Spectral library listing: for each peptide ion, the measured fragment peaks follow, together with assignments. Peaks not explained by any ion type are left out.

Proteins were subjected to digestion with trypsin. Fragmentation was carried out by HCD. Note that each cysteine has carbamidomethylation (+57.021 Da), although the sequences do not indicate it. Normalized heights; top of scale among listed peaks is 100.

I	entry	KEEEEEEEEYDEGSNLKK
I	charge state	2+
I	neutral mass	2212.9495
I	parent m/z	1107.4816
peak_mz;Abund;ion
129.103;100;y1-H2O
147.113;14;y1
231.098;5;int. EE-CO
240.135;29;b2-H2O
241.082;17;int. EE-H2O
242.186;16;int. LK
258.145;8;b2
259.092;32;int. EE
275.208;40;y2
369.177;15;b3-H2O
370.126;18;int. EEE-H2O
387.187;16;b3
388.136;20;int. EEE
388.292;15;y3
498.220;15;b4-H2O
502.336;5;y4
516.231;18;b4
517.178;8;int. EEEE
589.368;6;y5
627.260;5;b5-H2O
645.272;22;b5
646.389;33;y6
746.319;5;a6
756.302;5;b6-H2O
757.420;7;y7-H2O
774.316;29;b6
775.430;49;y7
885.345;5;b7-H2O
890.460;25;y8
903.359;20;b7
1032.408;23;b8
1053.520;36;y9
1098.970;17;parent-NH3²⁺
1143.443;5;b9-H2O
1161.446;27;b9
1164.549;5;y10-H2O
1182.573;25;y10
1311.608;28;y11
1324.502;15;b10
1439.536;33;b11
1440.663;13;y12
1568.567;5;b12
1569.692;15;y13
1570.690;16;y13 M+1
1698.735;14;y14
1939.760;6;b16
//
Conf.: 99%

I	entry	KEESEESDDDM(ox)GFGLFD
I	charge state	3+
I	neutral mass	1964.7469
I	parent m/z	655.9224
peak_mz;Abund;ion
102.056;5;immonium E
116.035;4;y1-H2O
120.081;100;immonium F
134.045;22;y1
143.118;1;int. GL-CO
171.113;3;int. GL
177.103;3;int. GF-CO
203.067;2;int. SD
205.098;5;int. GF
217.082;3;int. ES
240.134;3;b2-H2O
262.119;3;int. GFG
263.103;7;y2-H2O
281.113;18;y2
328.114;3;int. EES-H2O
346.124;1;int. EES
387.188;3;b3
474.221;1;b4
603.263;5;b5
732.305;6;b6
934.362;2;b8
1049.392;1;b9
1164.412;5;b10
1350.459;2;b12-H2O
1368.473;4;b12
//
Conf.: 99%

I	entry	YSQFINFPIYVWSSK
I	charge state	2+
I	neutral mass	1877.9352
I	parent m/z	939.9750
peak_mz;Abund;ion
101.071;53;immonium Q
120.081;29;immonium F
136.076;67;immonium Y
147.113;11;y1
216.098;20;int. SQ
234.145;10;y2
261.160;10;int. FI
321.177;45;y3
361.151;49;b3-H2O
363.167;10;int. SQF
374.207;12;int. PIY
379.162;38;b3
473.275;19;int. PIYV
498.234;30;a4
507.257;79;y4
526.231;19;b4
606.324;40;y5
769.385;34;y6
979.523;100;y8
1126.590;33;y9
1240.635;44;y10
1353.705;13;y11
//
Conf.: 99%